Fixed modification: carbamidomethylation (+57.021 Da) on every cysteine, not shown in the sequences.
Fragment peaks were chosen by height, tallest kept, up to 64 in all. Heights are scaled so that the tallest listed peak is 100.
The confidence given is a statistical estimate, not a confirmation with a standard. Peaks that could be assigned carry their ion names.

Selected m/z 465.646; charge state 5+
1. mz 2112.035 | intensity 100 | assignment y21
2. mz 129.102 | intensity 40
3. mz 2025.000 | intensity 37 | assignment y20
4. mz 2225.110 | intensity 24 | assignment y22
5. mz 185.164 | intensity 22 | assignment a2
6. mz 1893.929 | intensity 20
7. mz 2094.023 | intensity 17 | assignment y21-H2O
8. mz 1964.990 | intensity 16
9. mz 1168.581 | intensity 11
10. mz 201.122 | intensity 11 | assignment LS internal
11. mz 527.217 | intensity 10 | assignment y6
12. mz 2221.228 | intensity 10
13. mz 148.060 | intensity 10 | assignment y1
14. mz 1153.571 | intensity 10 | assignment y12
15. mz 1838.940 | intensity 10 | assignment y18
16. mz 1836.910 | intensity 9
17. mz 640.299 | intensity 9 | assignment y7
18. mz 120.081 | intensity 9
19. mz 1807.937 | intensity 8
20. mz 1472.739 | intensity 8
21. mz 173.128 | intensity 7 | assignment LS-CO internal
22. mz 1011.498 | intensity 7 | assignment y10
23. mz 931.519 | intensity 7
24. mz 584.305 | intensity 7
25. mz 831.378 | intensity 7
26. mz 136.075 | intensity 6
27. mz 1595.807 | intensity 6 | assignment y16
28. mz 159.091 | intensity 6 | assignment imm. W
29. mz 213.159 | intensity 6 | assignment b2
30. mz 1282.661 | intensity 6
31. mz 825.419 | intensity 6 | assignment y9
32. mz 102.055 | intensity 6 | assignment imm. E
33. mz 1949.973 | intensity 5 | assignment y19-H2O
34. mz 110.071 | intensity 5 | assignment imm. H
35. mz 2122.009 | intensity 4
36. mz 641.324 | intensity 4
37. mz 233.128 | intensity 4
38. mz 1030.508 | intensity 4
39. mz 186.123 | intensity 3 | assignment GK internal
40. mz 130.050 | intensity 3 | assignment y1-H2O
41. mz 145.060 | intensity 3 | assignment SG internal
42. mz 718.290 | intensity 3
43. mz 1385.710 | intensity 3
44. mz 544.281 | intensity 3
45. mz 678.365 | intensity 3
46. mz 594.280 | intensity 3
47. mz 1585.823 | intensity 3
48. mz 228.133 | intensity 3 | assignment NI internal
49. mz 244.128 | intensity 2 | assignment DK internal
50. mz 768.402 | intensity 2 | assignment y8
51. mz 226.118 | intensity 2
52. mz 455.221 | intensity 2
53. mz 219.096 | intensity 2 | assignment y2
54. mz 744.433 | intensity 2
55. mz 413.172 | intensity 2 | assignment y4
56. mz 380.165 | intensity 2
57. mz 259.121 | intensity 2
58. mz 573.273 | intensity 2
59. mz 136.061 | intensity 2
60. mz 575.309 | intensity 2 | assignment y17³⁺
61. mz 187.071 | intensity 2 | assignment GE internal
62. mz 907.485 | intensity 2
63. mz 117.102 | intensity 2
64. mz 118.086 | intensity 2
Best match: VLSGEDKSNIKAAWGKIGGHGAE
Probability: 0.99
Chemical formula: C101H162N30O33
Theoretical neutral mass: 2323.1921 Da
Explained intensity: 61%
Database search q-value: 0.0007
Neutral mass: 2323.194 Da
Stretches of unproven order: G4-E5, S8-K11, H20-G21

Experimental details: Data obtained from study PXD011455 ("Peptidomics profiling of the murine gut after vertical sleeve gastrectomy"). Sample source (organism): Mus musculus. Conditions of this sample: extract: 80% acetonitrile supernatant, HLB solid phase extraction, reduced and alkylated peptides. Protease: none. Instrument for these spectra: Q Exactive.